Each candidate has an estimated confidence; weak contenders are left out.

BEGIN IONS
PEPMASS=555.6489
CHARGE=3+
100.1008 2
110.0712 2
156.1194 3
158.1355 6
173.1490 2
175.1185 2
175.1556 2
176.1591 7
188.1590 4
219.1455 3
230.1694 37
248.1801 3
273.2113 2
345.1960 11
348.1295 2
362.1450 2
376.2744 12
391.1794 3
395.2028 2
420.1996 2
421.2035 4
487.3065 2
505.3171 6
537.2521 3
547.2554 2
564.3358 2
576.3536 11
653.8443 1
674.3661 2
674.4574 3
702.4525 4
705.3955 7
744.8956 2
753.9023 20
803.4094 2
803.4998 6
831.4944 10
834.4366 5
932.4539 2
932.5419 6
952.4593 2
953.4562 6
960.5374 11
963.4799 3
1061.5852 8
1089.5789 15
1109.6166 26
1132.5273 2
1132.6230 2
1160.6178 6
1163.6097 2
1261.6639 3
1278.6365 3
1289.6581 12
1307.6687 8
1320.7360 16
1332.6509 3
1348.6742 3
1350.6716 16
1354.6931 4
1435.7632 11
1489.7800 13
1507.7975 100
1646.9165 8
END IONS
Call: (tmt)-DK(tmt)EEEAEK(tmt)
Conf.: 99%
PTMs: a TMT 6/10/11-plex tag on the N-terminus, a TMT 6/10/11-plex tag on K2 and a TMT 6/10/11-plex tag on K8
Formula: C63[13C]12H124N13[15N]3O25
Calculated monoisotopic mass: 1663.9237 Da
Precursor error: +0.7 ppm
Matched intensity: 40%
Cleavages seen: 7 of 7
Protein's organism: Nematostella vectensis
Order not shown by the fragments: none
Ion assignments: 230.17 whole tag | 345.20 b(1) | 376.27 y(1) | 487.31 y(2)-H2O | 505.32 y(2) | 576.35 y(3) | 674.46 a(2) | 702.45 b(2) | 705.40 y(4) | 803.50 a(3) | 831.49 b(3) | 834.44 y(5) | 932.54 a(4) | 960.54 b(4) | 963.48 y(6) | 1061.59 a(5) | 1089.58 b(5) | 1132.62 a(6) | 1160.62 b(6) | 1261.66 a(7) | 1289.66 b(7) | 1320.74 y(7)

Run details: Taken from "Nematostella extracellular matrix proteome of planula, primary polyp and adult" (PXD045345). The analysed material came from Nematostella vectensis. Cleavage enzyme: trypsin. Data acquired on Q Exactive.